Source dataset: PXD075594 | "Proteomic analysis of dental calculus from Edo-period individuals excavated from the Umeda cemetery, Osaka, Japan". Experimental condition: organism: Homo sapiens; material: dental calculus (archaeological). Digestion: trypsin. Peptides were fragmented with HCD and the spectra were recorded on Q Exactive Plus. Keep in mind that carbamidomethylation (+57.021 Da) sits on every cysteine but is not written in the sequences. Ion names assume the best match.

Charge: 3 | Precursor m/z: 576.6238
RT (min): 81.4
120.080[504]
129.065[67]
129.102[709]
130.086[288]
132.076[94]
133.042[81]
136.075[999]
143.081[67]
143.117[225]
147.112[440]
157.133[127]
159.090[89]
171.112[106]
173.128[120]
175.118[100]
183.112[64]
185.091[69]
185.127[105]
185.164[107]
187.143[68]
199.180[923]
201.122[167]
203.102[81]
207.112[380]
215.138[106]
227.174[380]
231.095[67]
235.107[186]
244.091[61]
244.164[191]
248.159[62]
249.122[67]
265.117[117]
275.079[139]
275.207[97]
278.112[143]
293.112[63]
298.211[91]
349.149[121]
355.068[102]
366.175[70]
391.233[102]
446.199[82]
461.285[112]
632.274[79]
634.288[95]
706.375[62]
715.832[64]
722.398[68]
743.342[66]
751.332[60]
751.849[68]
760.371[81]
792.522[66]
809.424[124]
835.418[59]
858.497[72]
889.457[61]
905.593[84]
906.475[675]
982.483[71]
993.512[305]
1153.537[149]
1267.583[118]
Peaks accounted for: y1 +K = 147.112; y2 +K = 275.207; y3 +W = 461.285; y5 +FN = 722.398; y6 +S = 809.424; y7 +P = 906.475; y8 +S = 993.512; y10++ +NC = 634.288; y11++ +Y = 715.832; b2 +LL = 227.174; b3 +A = 298.211; b10 = 1153.537; b11 +N = 1267.583; y1-H2O = 129.102; y1-NH3 = 130.086; y7-NH3 = 889.457; a2 = 199.180; internal-LA-CO = 157.133; internal-SP = 185.091; internal-LA = 185.127; internal-AY-CO = 207.112; internal-AY = 235.107; internal-NC = 275.079; internal-YN = 278.112; internal-AYN = 349.149; internal-PSFN = 446.199; internal-PSFNWK = 760.371; Imm-F = 120.080; Imm-C(cam) = 133.042; Imm-Y = 136.075; Imm-W = 159.090
Candidates:
#1 LLAYNCSPSFNWKK - 99%
PTMs: only the fixed ones
Formula: C80H118N20O21S
Theoretical neutral mass: 1726.8501 Da
Order taken from the database: N5-C6